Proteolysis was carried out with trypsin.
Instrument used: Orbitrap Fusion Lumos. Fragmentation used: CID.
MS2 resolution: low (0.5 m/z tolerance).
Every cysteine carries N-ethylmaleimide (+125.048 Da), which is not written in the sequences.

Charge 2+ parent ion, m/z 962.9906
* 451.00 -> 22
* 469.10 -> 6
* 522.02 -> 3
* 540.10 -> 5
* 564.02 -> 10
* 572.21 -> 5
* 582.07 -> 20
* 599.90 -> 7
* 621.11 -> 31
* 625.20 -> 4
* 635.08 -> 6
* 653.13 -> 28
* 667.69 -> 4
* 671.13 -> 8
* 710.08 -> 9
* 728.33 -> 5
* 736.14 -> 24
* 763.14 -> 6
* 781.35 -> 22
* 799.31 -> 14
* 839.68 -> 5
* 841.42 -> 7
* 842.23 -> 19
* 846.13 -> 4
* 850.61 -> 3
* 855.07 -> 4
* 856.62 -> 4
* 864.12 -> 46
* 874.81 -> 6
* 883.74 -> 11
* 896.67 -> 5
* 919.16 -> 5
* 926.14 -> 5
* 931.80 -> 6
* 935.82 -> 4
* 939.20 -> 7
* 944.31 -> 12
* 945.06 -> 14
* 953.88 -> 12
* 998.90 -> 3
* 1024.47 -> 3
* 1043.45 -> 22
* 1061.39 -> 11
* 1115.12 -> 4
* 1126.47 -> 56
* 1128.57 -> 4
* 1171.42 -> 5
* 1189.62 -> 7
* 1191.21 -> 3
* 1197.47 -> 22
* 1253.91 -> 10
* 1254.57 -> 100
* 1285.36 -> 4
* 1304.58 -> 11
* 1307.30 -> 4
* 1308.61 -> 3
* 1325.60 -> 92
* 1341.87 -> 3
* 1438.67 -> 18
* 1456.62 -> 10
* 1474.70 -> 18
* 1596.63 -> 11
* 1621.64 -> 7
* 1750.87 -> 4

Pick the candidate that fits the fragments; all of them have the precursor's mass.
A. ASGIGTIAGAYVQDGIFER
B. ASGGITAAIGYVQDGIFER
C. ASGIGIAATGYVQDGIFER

A.

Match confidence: high
Assignments: 451.00 = y3; 621.11 = y5; 736.14 = y6; 864.12 = y7; 1126.47 = y9; 1197.47 = y10; 1254.57 = y11; 1325.60 = y12; 1438.67 = y13; 1596.63 = y15; 883.74 = y17^2+; 671.13 = b8; 728.33 = b9; 799.31 = b10; 1061.39 = b12; 1189.62 = b13; 1304.58 = b14; 1474.70 = b16; 1621.64 = b17; 1750.87 = b18; 1308.61 = y12-NH3; 469.10 = b6-H2O; 582.07 = b7-H2O; 653.13 = b8-H2O; 710.08 = b9-H2O; 781.35 = b10-H2O; 944.31 = b11-H2O; 1043.45 = b12-H2O; 1171.42 = b13-H2O; 1456.62 = b16-H2O; 572.21 = a7; 564.02 = y4 or y9^2+; 953.88 = precursor-H2O^2+